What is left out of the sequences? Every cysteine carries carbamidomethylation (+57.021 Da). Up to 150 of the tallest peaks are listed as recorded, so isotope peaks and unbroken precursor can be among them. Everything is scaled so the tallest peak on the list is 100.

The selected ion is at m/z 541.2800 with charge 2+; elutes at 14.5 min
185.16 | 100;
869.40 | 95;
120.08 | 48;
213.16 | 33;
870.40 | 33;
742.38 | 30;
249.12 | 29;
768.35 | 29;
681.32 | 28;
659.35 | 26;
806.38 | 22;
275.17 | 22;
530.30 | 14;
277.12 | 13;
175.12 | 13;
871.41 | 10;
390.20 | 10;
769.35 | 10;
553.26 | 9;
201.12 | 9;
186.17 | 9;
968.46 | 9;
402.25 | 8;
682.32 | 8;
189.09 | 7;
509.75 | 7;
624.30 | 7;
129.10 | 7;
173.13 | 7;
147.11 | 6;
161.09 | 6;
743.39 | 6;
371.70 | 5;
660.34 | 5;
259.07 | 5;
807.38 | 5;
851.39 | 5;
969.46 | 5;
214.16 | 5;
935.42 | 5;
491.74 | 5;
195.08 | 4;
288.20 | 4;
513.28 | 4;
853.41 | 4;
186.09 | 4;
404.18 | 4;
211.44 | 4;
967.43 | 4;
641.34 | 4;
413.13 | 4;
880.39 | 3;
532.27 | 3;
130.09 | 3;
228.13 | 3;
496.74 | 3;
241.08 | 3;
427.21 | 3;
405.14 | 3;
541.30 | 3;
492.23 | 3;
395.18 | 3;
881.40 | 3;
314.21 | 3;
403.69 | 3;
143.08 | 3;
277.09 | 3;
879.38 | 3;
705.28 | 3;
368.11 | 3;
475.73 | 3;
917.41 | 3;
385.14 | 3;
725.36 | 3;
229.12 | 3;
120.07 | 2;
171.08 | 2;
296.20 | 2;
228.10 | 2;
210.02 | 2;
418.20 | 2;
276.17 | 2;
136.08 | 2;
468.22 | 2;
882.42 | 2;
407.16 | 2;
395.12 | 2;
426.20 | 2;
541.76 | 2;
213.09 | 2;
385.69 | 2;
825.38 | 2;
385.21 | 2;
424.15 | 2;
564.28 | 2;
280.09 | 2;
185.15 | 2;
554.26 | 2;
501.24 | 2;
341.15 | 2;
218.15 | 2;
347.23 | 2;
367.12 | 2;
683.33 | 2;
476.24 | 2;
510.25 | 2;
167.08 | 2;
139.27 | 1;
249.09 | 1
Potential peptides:
  LVTSGAYDGAK - secure, 99%
PTMs: none
Molecular formula: C47H76N12O17
Monoisotopic mass: 1080.5451 Da
Error: +0.3 ppm
Backbone bonds with an ion: 10 of 10
Peak annotations: y1 (147.11), y2 (218.15), y3 (275.17), y4 (390.20), y5 (553.26), y6 (624.30), y7 (681.32), y8 (768.35), y9 (869.40), y10 (968.46), b2 (213.16), b3 (314.21), y1-H2O (129.10), y1-NH3 (130.09), y2-NH3 (201.12), y9-H2O (851.39), y9-H2O²⁺ (426.20), y10-H2O²⁺ (475.73), b3-H2O (296.20), a2 (185.16), precursor-H2O²⁺ (532.27), int(TS-CO) (161.09), int(TS-H2O) (171.08), int(TS) (189.09), int(GAYD) (407.16), imm(Y) (136.08), a2 iso1 (186.17), b2 iso1 (214.16), y3 iso1 (276.17), y5 iso1 (554.26), y7 iso1 (682.32), y8 iso1 (769.35), y9 iso1 (870.40), y10 iso1 (969.46)
Likely co-fragmented peptide: FEM(ox)EQNLR [z=2] - y1 (175.12), b2 (277.12), y2 (288.20), y3 (402.25), b3 (424.15), y4 (530.30), y5 (659.35), y6 (806.38), y7 (935.42)

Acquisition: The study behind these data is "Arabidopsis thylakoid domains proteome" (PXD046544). The specimen is from Arabidopsis thaliana. Sample details: strain: Col-0; genotype: wild type; material: thylakoid grana fraction. Protein digestion was performed with trypsin. The mass spectrometer used was Q Exactive, with HCD as the fragmentation method.